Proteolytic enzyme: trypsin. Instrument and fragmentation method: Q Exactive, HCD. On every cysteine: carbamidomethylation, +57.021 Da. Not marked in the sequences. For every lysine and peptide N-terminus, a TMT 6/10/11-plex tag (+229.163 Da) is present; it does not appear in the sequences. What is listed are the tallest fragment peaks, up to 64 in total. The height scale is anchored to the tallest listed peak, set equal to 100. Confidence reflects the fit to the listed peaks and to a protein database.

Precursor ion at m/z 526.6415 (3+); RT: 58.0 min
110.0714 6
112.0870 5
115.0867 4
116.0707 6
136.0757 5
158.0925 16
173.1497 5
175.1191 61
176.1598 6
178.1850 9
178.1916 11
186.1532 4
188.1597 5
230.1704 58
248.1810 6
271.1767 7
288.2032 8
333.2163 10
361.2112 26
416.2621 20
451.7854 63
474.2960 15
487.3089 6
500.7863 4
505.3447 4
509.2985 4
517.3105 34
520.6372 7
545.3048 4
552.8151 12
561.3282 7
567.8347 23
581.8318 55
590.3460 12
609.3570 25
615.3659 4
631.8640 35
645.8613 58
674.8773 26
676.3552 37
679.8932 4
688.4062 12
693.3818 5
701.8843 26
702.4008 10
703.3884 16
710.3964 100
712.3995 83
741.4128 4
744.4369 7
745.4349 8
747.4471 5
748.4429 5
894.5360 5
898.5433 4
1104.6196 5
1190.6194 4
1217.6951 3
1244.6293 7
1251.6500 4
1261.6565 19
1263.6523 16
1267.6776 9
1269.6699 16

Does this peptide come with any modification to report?
No, nothing to report.

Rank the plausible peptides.
MLSDKEQLR - 0.99

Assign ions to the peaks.
112.0870 -> imm. R-NH3 | 158.0925 -> y1-NH3 | 175.1191 -> y1 | 230.1704 -> intact tag | 271.1767 -> y2-NH3 | 288.2032 -> y2 | 333.2163 -> a1 | 361.2112 -> b1 | 416.2621 -> y3 | 451.7854 -> y5²⁺ | 474.2960 -> b2 | 487.3089 -> internal KE | 500.7863 -> y6-NH3²⁺ | 509.2985 -> y6²⁺ | 517.3105 -> b5²⁺ | 520.6372 -> prec-H2O³⁺ | 545.3048 -> y4 | 552.8151 -> y7²⁺ | 561.3282 -> b3 | 581.8318 -> b6²⁺ | 609.3570 -> y8²⁺ | 615.3659 -> internal KEQ | 645.8613 -> b7²⁺ | 676.3552 -> b4 | 702.4008 -> b8²⁺ | 1104.6196 -> y7

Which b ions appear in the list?
b1, b2, b3, b4, b5, b6, b7 and b8.

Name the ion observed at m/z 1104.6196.
Peak at m/z 1104.6196, assigned y7: the last 7 residues (SDKEQLR), charge 1+.

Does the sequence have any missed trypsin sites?
Total missed: 1 (after K5).

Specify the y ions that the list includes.
y1, y2, y3, y4, y5, y6, y7 and y8.